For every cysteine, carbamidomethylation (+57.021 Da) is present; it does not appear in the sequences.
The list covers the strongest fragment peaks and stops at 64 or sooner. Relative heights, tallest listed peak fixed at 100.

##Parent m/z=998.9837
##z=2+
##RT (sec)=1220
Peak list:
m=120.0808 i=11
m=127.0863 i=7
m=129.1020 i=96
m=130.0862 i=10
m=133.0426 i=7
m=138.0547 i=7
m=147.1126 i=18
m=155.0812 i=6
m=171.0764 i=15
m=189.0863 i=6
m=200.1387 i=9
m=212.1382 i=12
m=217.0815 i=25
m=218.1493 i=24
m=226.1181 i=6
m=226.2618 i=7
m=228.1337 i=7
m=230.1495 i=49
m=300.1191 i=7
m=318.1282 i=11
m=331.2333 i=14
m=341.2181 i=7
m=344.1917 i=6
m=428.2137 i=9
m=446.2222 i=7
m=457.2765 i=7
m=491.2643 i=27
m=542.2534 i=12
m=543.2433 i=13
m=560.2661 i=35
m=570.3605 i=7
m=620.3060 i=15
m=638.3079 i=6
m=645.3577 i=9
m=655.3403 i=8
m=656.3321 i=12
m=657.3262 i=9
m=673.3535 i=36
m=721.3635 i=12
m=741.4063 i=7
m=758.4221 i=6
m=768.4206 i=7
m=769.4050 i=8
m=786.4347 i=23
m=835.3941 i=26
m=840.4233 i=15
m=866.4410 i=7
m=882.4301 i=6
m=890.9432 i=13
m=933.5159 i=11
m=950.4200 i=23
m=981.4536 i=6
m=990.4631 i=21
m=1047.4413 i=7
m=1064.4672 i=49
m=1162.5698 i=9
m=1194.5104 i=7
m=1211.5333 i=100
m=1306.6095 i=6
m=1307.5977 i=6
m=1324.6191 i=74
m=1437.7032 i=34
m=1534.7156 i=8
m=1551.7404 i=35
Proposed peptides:
#1 SETKNLLFNDNTECLAK 0.99
Modifications: only the fixed ones
Chemical formula: C84H137N23O31S
Precursor mass error: -2.2 ppm
Intensity explained: 88%
Observed mass: 1995.953 Da
Peak labels: 120.0808: imm F, 129.1020: y1-18, 130.0862: y1-17, 133.0426: imm C(cam), 147.1126: y1, 189.0863: a2, 200.1387: y2-18, 212.1382: int(TK-18), 217.0815: b2, 218.1493: y2, 228.1337: int(NL), 230.1495: int(TK), 300.1191: b3-18, 318.1282: b3, 331.2333: y3, 341.2181: int(NLL), 344.1917: int(TKN), 428.2137: b4-18, 446.2222: b4, 457.2765: int(TKNL), 491.2643: y4, 542.2534: b5-18, 543.2433: b5-17, 560.2661: b5, 620.3060: y5, 645.3577: a6, 655.3403: b6-18, 673.3535: b6, 768.4206: b7-18, 769.4050: b7-17, 786.4347: b7, 835.3941: y7, 840.4233: y14^2, 882.4301: y15-17^2, 890.9432: y15^2, 950.4200: y8, 990.4631: precursor-17^2, 1047.4413: y9-17, 1064.4672: y9, 1162.5698: b10, 1194.5104: y10-17, 1211.5333: y10, 1306.6095: y11-18, 1307.5977: y11-17, 1324.6191: y11, 1437.7032: y12, 1534.7156: y13-17, 1551.7404: y13

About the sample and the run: For digestion, trypsin was used. Mass spectrometer: Orbitrap Exploris 480.